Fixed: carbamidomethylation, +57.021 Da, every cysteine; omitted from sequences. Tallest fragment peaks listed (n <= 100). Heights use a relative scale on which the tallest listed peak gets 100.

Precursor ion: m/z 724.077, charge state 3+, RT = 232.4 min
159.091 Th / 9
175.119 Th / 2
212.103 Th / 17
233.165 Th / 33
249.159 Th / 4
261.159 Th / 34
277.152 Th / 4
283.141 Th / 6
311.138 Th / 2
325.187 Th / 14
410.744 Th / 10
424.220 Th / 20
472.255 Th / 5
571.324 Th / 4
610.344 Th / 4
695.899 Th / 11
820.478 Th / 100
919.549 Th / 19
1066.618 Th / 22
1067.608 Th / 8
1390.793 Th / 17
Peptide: IFYLATAPNLFVPIANHLR (prob. 90%)
Mods: none; Monoisotopic mass: 2169.2099 Da; Bond coverage: 8 of 18; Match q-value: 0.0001; Precursor neutral mass: 2169.209 Da
Fragment annotation: 175.12 is y1 | 212.10 is internal PN | 233.17 is a2 | 249.16 is internal YL-CO | 261.16 is b2 | 277.15 is internal YL | 283.14 is internal APN | 311.14 is internal FY | 325.19 is internal PNL | 410.74 is y7^2 | 424.22 is b3 | 472.26 is internal PNLF | 571.32 is internal PNLFV | 610.34 is y5 | 695.90 is y12^2 | 820.48 is y7 | 919.55 is y8 | 1066.62 is y9 | 1390.79 is y12

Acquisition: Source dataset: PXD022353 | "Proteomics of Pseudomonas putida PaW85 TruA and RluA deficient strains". The sample was sourced from Pseudomonas putida KT2440. The study asks how loss of the tRNA pseudouridine synthases TruA or RluA changes the proteome of Pseudomonas putida, in relation to an elevated mutation frequency. Wild-type, truA deletion and rluA deletion strains were grown in three independent cultures each to mid-log phase and compared by label-free whole-cell proteomics. Experimental condition: strain: PaW85 (KT2440 isogenic); material: whole cells; genotype: rluA deletion; medium: M9 glucose + casamino acids; time: mid-log phase. Digestion was done with trypsin. The instrument in this experiment was LTQ Orbitrap XL.